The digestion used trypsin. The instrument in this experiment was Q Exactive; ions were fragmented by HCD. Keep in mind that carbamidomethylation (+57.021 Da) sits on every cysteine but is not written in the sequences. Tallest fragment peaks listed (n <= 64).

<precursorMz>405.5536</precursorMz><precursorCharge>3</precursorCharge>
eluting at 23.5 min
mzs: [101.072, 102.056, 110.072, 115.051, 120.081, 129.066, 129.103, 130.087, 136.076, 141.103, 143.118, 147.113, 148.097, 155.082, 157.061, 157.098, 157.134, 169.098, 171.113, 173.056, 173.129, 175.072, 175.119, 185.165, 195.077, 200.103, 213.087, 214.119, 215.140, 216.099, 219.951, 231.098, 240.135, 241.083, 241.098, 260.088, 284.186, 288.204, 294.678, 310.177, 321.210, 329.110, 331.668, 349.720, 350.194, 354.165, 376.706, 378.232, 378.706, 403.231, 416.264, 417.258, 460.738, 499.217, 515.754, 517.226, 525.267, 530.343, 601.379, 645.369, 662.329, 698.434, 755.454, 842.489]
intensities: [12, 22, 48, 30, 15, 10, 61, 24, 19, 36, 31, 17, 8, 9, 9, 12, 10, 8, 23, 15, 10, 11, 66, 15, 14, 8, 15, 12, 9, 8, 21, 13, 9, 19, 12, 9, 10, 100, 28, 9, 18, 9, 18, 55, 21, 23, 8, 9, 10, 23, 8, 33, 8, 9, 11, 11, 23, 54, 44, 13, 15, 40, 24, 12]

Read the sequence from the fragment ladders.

The precursor at m/z 405.5536 with charge 3+ has a neutral mass of 1213.639 Da.

y series, reading in from the C-terminus, initial value water plus a proton (19.018):
y1 175.119: +156.101 = R
y(n) 417.258: +242.139 = a gap that could be E + L/I, or K + N
y(n) 530.343: +113.085 = L/I
y(n) 601.379: +71.036 = A
y(n) 698.434: +97.055 = P
y(n) 755.454: +57.020 = G
y(n) 842.489: +87.035 = S
Delta (MH+ - last y): 372.16 = perhaps W + W

b ions read from the N-terminal end; the starting point is a proton (1.007):
b2 171.113: +170.106 = a gap that could be A + V, or G + L/I
b(n) 517.226: +346.113 = a gap that could be C(+57.02) + W

b 171.113 plus y 842.489 differs from the neutral mass plus two protons by 202.05 = a gap that could be D + S

Partial sequence: <gap 170.106><gap 202.05>SGPAL<gap 242.139>R. L = Leu or Ile.

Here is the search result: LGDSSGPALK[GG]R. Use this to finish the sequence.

170.106 = LG (calculated 170.106)
202.05 = DS (calculated 202.059)
242.139 = K[GG] (calculated 242.138)
Peptide mass: 1213.641 Da (calculated).

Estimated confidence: 99%
Identified fragments: 143.118 = a2, 171.113 = b2, 175.119 = y1, 260.088 = internal GDS, 349.720 = y5(2+), 378.232 = y6(2+), 417.258 = y2, 499.217 = b6-H2O, 517.226 = b6, 530.343 = y3, 601.379 = y4, 698.434 = y5, 755.454 = y6, 842.489 = y7